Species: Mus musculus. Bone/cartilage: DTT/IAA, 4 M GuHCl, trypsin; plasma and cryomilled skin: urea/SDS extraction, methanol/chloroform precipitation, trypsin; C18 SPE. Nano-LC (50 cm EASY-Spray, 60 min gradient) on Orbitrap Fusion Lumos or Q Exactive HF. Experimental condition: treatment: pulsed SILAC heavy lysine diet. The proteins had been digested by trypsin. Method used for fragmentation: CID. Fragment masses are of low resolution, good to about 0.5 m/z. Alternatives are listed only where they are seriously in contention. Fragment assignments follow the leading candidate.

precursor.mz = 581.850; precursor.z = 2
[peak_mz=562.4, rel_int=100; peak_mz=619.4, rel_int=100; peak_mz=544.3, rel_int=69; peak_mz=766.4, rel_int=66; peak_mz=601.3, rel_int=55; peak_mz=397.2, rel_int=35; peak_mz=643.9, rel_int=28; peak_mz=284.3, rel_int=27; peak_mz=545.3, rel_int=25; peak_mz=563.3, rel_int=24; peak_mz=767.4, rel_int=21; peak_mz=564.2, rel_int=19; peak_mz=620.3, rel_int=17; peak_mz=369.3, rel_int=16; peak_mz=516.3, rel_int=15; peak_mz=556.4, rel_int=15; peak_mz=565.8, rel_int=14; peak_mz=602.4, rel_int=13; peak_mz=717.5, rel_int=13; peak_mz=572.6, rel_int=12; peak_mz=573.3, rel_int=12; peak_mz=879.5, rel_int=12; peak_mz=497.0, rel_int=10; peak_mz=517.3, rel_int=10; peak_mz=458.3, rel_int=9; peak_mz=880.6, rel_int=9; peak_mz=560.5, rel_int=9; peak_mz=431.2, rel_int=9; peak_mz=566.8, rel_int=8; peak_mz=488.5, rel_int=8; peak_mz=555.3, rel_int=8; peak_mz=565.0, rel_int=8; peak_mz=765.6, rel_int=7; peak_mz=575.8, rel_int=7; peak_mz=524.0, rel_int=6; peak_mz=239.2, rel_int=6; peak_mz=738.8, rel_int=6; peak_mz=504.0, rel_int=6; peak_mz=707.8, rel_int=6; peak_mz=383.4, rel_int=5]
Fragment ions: 562.4 y_6; 619.4 y_7; 766.4 y_8; 879.5 y_9; 497.0 y_10++; 284.3 b_3; 397.2 b_4; 544.3 b_5; 601.3 b_6; 369.3 a_4; 516.3 a_5; 545.3 b_5 isotope; 563.3 y_6 isotope; 602.4 b_6 isotope; 620.3 y_7 isotope; 767.4 y_8 isotope
Peptide candidates: {"GILLFGPPGTGK[Label:13C(6)]": "90%"}
Calculated mass: 1161.6853 Da | Explained intensity: 72% | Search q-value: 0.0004 | Measured neutral mass: 1161.685 Da | Residues the ladder does not order: G1-I2, P7-K12